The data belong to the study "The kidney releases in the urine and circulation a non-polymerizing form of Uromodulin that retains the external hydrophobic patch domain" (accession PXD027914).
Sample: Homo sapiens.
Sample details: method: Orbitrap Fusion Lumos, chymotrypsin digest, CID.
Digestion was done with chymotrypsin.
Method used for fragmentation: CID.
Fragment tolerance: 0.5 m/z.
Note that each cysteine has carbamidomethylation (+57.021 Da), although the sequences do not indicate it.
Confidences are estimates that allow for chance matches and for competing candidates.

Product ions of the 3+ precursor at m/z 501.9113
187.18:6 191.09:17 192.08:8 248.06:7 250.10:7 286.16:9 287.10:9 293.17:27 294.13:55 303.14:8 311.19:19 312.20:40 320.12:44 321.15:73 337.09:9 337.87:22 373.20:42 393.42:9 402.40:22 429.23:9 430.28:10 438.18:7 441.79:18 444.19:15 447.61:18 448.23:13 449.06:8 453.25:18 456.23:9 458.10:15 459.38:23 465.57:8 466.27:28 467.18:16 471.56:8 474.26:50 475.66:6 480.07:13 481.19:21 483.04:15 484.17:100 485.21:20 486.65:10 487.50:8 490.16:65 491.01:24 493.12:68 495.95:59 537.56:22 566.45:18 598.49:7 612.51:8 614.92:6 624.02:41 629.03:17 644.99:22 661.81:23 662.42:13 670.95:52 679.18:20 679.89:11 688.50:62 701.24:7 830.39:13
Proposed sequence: GAEDAKEEKRAHY
Confidence: confident
Elemental formula: C63H98N20O23
Error: +0.5 ppm
Bond coverage: 9 of 12
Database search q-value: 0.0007
From protein: Mannosyl-oligosaccharide 1,2-alpha-mannosidase IC (MAN1C1, Q9NR34)
Location: 462-474
Taxon: Homo sapiens
Assigned peaks: 337.87 [y5^2] | 402.40 [y6^2] | 566.45 [y9^2] | 624.02 [y10^2] | 688.50 [y11^2] | 459.38 [y11^3] | 373.20 [b4] | 444.19 [b5] | 287.10 [b6^2] | 701.24 [b7] | 830.39 [b8] | 480.07 [b9^2] | 661.81 [b12^2] | 614.92 [y10-18^2] | 495.95 [precursor-18^3]